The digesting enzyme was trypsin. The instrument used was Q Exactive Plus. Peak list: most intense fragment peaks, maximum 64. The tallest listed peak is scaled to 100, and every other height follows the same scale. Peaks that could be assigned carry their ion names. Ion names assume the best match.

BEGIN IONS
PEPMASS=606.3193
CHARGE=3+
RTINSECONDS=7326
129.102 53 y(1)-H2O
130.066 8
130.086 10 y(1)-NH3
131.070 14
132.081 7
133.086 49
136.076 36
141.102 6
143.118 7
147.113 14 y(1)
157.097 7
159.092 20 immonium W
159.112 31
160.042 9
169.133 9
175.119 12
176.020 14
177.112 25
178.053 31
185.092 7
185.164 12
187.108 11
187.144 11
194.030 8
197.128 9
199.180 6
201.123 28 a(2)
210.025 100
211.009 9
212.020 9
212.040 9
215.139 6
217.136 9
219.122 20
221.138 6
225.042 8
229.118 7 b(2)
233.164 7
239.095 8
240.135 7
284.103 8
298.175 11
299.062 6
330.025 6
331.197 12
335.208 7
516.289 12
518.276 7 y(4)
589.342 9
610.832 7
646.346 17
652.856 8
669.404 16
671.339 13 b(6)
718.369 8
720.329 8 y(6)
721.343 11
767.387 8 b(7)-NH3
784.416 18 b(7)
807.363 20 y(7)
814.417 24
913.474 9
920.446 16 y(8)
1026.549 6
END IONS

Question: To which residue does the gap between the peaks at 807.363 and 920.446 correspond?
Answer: Observed 113.083, residue mass 113.084, matched to leucine or isoleucine (L/I).

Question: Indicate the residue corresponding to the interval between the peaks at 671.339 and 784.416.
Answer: Gap 113.077: leucine or isoleucine (L/I), residue mass 113.084.

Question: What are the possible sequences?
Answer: DLKAENLLLSSDGQWK (99%)

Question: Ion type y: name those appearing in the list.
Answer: y1, y4, y6, y7 and y8.